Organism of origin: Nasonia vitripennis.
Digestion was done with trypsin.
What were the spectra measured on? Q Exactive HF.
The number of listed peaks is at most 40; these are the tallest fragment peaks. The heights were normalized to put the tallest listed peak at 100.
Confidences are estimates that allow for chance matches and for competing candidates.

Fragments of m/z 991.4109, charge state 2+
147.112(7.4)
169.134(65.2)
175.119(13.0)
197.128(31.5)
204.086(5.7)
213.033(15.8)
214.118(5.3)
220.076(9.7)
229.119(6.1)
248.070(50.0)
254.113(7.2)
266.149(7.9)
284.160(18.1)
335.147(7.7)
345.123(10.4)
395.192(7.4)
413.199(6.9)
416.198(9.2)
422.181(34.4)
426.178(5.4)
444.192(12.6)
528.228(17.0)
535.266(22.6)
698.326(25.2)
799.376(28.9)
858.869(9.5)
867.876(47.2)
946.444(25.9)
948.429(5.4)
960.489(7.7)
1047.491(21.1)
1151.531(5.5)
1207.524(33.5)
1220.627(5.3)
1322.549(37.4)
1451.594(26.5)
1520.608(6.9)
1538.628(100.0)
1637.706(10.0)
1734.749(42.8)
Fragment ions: [(175.119, "y1 +R"), (335.147, "y2 +C[+57.0215]"), (422.181, "y3 +S"), (535.266, "y4 +L"), (698.326, "y5 +Y"), (799.376, "y6 +T"), (946.444, "y7 +F"), (1047.491, "y8 +T"), (1207.524, "y9 +C[+57.0215]"), (1322.549, "y10 +D"), (1451.594, "y11 +E"), (1538.628, "y12 +S"), (1637.706, "y13 +V"), (1734.749, "y14 +P"), (867.876, "y14^2"), (248.070, "b2 +SC[+57.0215]"), (345.123, "b3 +P"), (444.192, "b4 +V"), (1520.608, "y12-18"), (858.869, "y14-18^2"), (426.178, "b4-18"), (220.076, "a2"), (416.198, "a4"), (169.134, "int PV-28"), (197.128, "int PV"), (266.149, "int PVS-18"), (284.160, "int PVS"), (528.228, "int PVSED")]
Top candidate: SC[+57.0215]PVSEDC[+57.0215]TFTYLSC[+57.0215]R
Confidence: 0.99
Molecular formula: C81H124N22O30S3
Precursor error: +2.9 ppm
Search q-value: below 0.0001
Order taken from the database: S1-C2